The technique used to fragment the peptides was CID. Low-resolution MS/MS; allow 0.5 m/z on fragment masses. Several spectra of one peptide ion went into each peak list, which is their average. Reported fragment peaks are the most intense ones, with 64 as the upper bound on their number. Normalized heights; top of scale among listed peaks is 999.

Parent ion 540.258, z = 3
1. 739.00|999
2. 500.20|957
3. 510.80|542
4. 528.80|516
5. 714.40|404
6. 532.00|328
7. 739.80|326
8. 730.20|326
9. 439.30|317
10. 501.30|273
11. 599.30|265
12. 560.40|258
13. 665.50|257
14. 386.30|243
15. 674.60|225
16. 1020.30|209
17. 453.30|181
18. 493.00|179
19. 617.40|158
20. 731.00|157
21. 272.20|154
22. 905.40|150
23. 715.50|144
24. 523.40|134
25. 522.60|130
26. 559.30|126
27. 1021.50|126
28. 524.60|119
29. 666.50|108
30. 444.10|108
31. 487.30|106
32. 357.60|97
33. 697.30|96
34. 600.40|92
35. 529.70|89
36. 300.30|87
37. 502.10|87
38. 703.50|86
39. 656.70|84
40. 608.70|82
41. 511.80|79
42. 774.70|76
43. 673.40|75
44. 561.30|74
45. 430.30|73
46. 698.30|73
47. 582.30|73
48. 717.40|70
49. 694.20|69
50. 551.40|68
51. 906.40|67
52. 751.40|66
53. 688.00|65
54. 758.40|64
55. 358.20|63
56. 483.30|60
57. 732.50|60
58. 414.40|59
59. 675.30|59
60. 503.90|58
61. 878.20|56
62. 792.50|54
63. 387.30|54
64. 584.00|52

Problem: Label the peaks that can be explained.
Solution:
272.20	y(2) +PR
386.30	y(3) +N
500.20	y(4) +N
599.30	y(5) +V
300.30	y(5)++
714.40	y(6) +D
414.40	y(7)++ +L
584.00	y(10)++ +HDS
739.00	y(12)++ +FY
774.70	y(13)++ +A
792.50	b(7)
905.40	b(8) +L
1020.30	b(9) +D
510.80	b(9)++
560.40	b(10)++ +V
617.40	b(11)++ +N
674.60	b(12)++ +N
483.30	y(4)-NH3
582.30	y(5)-NH3
697.30	y(6)-NH3
551.40	b(10)-H2O++
444.10	y(11)+++ or b(8)-H2O++
453.30	b(4) or b(8)++
665.50	y(11)++ or b(12)-H2O++
387.30	y(3) isotope
501.30	y(4) isotope
600.40	y(5) isotope
715.50	y(6) isotope
906.40	b(8) isotope

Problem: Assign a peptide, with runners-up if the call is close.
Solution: AAFYHDSLDVNNPR [firm]

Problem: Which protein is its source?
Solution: Citrate synthase (gltA, P0ABH7), residues 143 to 156.